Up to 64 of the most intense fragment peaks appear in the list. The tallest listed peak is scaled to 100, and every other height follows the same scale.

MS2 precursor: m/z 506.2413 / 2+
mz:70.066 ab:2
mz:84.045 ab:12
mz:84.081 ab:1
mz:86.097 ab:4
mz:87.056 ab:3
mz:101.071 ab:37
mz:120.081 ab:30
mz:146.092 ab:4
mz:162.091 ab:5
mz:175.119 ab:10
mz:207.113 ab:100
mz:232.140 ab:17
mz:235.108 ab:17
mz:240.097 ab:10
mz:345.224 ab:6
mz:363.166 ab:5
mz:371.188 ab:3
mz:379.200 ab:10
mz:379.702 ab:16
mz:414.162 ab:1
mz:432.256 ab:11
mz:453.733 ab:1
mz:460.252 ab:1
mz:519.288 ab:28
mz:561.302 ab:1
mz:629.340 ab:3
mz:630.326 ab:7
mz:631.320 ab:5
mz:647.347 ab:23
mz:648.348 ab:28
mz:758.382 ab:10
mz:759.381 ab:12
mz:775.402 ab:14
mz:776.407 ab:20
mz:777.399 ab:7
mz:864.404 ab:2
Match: FSESTVADR
Confidence in the match: 99%
Modifications: none | Theoretical neutral mass: 1010.4669 Da | Mass error: +1.1 ppm | Matched intensity: 39% | Cleavages seen: 5 of 8 | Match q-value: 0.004 | Protein match: Protein Shroom3 (Shroom3, Q9QXN0) | Protein's organism: Mus musculus | Order taken from the database: E3-S4, V6-D8
Annotation: 207.113 a2; 120.081 imm(F); 235.108 b2; 84.045 imm(E-H2O); 175.119 y1; 630.326 y6-H2O; 864.404 y8; 460.252 y4; 561.302 y5
Probably mixed in: SFQQSSLGR, charge 2, m/z 505.26; its peaks: 232.140 y2; 345.224 y3; 363.166 b3; 432.256 y4; 519.288 y5; 647.347 y6; 775.402 y7

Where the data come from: Sample organism: Mus musculus. Experimental condition: material: nuclear extract; extract: GFP-trap immunoprecipitate. Proteolytic enzyme: trypsin. How were the spectra acquired? On Q Exactive HF-X, using HCD.